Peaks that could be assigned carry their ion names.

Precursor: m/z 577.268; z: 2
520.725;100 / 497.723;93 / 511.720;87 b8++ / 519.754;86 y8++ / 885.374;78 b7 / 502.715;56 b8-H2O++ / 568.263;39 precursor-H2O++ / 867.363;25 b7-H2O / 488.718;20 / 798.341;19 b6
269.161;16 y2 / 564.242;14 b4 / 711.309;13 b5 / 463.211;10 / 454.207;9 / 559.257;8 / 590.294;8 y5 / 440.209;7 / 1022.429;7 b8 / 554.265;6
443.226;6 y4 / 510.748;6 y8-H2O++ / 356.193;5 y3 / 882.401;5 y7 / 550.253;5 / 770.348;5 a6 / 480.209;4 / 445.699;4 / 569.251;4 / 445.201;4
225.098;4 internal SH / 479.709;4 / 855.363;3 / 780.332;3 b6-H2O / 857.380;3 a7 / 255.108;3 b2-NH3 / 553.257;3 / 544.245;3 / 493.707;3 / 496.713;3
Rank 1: DRYEFSSHI (almost certain)
Modifications: none
Chemical formula: C51H72N14O17
Monoisotopic mass: 1152.5200 Da
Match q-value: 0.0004
Order not fixed by the main ion series: Y3-E4

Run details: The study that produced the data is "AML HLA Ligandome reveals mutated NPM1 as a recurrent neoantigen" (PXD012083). organism=Homo sapiens. Sample conditions: material: peripheral blood mononuclear cells; clinical group: acute myeloid leukemia; extract: HLA-bound peptides (immunoprecipitation). The peptides under study were measured in the absence of a protease digestion step. Fragmentation | CID.